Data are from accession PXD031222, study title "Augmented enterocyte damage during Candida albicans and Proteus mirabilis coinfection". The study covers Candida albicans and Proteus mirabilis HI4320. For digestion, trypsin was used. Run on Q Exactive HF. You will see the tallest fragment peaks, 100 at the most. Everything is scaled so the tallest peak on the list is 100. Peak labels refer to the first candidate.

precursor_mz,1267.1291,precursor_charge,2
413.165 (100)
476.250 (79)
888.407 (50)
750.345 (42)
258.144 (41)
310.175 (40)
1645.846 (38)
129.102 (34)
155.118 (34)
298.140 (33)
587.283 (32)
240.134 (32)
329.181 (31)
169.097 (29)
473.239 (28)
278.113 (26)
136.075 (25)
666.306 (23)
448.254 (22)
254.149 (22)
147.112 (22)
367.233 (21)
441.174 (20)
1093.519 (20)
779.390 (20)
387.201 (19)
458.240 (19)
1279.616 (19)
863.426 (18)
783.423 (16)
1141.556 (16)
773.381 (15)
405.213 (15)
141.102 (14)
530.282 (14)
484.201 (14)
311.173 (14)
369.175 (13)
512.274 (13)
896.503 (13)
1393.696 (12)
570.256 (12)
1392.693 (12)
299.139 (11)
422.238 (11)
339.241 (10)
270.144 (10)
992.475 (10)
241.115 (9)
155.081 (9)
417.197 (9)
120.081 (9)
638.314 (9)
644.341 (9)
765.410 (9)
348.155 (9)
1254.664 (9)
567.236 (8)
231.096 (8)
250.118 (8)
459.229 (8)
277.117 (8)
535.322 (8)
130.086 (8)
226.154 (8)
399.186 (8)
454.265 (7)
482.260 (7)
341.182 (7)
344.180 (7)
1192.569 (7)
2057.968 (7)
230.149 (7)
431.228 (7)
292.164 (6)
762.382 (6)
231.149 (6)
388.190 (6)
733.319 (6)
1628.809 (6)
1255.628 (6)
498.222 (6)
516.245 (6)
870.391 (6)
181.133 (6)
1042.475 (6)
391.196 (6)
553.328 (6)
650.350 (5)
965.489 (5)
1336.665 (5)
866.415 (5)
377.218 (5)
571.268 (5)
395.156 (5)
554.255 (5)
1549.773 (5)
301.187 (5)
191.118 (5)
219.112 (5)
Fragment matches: y1 at 147.112; y2 at 310.175; y3 at 473.239; y4 at 587.283; y5 at 750.345; y6 at 863.426; y7 at 992.475; y8 at 1093.519; y10 at 1279.616; y11 at 1392.693; y14 at 1645.846; b2 at 258.144; b3 at 405.213; b4 at 476.250; b6 at 644.341; b7 at 773.381; b8 at 888.407; b10 at 1042.475; b11 at 1141.556; y1-H2O at 129.102; y1-NH3 at 130.086; y2-H2O at 292.164; y4-NH3 at 570.256; y5-NH3 at 733.319; y14-NH3 at 1628.809; b2-H2O at 240.134; b2-NH3 at 241.115; b3-H2O at 387.201; b3-NH3 at 388.190; b4-H2O at 458.240; b8-H2O at 870.391; b15-H2O^2+ at 762.382; a2 at 230.149; a3 at 377.218; a4 at 448.254; internal AP-CO at 141.102; internal PG at 155.081; internal AP at 169.097; internal FA-CO at 191.118; internal FA at 219.112; internal TE at 231.096; internal YN-CO at 250.118; internal PGV at 254.149; internal EF at 277.117; internal YN at 278.113; internal PAE at 298.140; internal TEI at 344.180; internal EFA at 348.155; internal PGVI at 367.233; internal APAE at 369.175; internal IYN at 391.196; internal PAED at 413.165; internal SVTE at 417.197; internal YNY at 441.174; internal PGVIS at 454.265; internal PAEDPG at 567.236; imm(F) at 120.081; imm(Y) at 136.075; y11 13C at 1393.696
Peptide: KEFAPAEDPGVISVTEIYNYYK
Probability correct: 0.99
Mods: none; Molecular formula: C118H173N25O37; Calculated mass: 2532.2424 Da; Error: +0.5 ppm; Explained intensity: 73%; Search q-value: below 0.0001; Taxon: Proteus mirabilis; Neutral mass: 2532.244 Da; Order taken from the database: K1-E2, P5-A6, P9-G10, S13-V14